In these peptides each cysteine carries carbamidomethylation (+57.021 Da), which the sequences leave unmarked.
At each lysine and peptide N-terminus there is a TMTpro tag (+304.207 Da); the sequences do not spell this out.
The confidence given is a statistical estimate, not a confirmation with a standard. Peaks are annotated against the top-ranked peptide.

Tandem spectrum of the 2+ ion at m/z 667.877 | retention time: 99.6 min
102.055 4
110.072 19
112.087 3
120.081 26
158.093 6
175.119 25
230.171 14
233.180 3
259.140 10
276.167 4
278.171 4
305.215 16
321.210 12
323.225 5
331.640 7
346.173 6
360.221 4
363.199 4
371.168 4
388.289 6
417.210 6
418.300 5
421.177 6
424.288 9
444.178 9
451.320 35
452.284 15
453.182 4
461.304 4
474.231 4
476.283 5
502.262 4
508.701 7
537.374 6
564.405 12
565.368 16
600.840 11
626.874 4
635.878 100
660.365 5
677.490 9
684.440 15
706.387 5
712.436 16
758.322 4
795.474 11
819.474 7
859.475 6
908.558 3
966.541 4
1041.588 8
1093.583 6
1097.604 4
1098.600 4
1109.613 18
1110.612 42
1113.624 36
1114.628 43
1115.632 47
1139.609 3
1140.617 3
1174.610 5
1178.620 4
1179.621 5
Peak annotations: 175.119 [y1], 276.167 [y2], 363.199 [y3], 476.283 [y4], 452.284 [b1], 565.368 [b2], 712.436 [b3], 859.475 [b4], 158.093 [y1-NH3], 259.140 [y2-NH3], 346.173 [y3-NH3], 706.387 [y6-CH4SO], 819.474 [y7-CH4SO], 795.474 [b4-CH4SO], 908.558 [b5-CH4SO], 424.288 [a1], 537.374 [a2], 684.440 [a3], 635.878 [parent-CH4SO++], 112.087 [R-NH3 immonium], 120.081 [F immonium], 305.215 [whole tag]
Call: FIFM[Oxidation]LSTR - 0.99
Modified residues: oxidation on M4 | Bonds covered: 7 of 7 | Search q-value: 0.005 | Protein's organism: Homo sapiens

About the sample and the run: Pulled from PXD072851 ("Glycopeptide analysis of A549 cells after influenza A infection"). Recorded for this sample: organism: Homo sapiens; influenza A virus; strain: A549; material: cells; fraction: F13. Proteins were cut into peptides with trypsin. Fragmentation = HCD.